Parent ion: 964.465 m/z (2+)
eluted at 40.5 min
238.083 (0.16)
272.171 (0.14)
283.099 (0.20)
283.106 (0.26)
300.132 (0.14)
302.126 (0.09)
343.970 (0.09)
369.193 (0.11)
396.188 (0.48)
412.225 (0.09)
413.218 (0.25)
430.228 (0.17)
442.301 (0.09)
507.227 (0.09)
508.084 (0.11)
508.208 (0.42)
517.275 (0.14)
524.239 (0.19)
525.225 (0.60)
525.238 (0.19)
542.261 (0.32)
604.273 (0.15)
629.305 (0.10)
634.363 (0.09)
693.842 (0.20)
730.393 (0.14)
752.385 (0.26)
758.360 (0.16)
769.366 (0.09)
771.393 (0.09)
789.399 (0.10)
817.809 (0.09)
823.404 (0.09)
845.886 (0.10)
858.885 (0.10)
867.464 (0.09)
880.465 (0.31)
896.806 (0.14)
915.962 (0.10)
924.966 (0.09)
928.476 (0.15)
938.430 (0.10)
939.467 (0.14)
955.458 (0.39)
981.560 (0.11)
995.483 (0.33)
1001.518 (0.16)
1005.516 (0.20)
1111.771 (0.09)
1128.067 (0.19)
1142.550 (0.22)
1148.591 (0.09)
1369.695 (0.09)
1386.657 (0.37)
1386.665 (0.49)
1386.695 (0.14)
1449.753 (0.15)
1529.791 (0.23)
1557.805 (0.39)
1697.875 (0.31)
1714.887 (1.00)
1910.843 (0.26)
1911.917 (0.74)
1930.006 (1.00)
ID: (+57.02)-QNLEPFFDTYVNDLR (confidence 45%)
Measured neutral mass: 1926.915 Da
Peak labels:
mz,ion
283.11,b2-NH3
300.13,b2
396.19,b3-NH3
413.22,b3
507.23,int PFFD
517.28,y4
524.24,b4-H2O
525.23,b4-NH3
542.26,b4
693.84,y11 2+
758.36,y12 2+
769.37,b6-NH3
880.47,y7
955.46,precursor-H2O 2+
995.48,y8
1142.55,y9
1386.67,y11

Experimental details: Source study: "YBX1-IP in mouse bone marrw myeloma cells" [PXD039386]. The sample is from Mus musculus. The digest was prepared with trypsin. Mass spectrometer Q Exactive HF, fragmentation CID.